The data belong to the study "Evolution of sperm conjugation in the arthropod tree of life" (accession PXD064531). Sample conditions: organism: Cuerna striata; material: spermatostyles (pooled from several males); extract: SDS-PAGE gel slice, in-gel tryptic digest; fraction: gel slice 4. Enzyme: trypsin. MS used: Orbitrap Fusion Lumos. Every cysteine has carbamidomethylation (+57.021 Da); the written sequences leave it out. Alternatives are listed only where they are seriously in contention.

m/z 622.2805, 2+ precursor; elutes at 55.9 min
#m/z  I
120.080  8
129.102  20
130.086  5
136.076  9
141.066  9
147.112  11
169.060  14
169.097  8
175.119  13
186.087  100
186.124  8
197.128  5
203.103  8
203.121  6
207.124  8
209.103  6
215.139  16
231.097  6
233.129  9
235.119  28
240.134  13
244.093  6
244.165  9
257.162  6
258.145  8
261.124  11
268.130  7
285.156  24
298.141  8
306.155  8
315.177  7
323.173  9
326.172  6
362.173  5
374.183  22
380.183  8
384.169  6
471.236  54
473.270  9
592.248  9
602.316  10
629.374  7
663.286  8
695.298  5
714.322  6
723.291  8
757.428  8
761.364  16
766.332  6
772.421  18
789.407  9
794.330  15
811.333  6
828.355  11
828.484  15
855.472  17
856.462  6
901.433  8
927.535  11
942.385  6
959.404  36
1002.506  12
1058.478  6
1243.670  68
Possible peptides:
  ANVMNENPHAF, 99%
Precursor error: +1.0 ppm; Explained intensity: 36%; Backbone bonds with an ion: 5 of 10; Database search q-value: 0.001; Protein: Uncharacterized protein (g.15511, A0A1B6GPT9); Observed mass: 1242.546 Da; Specificity: one end was not made by the enzyme; Order taken from the database: A1-N2, M4-N5, E6-N7, H9-F11
Fragment matches: 120.080 (imm(F)); 169.060 (b2-17); 186.087 (b2); 257.162 (a3); 268.130 (b3-17); 285.156 (b3); 306.155 (internal PHA); 374.183 (y3); 471.236 (y4); 714.322 (y6); 811.333 (y7-17); 942.385 (y8-17); 959.404 (y8); 1058.478 (y9)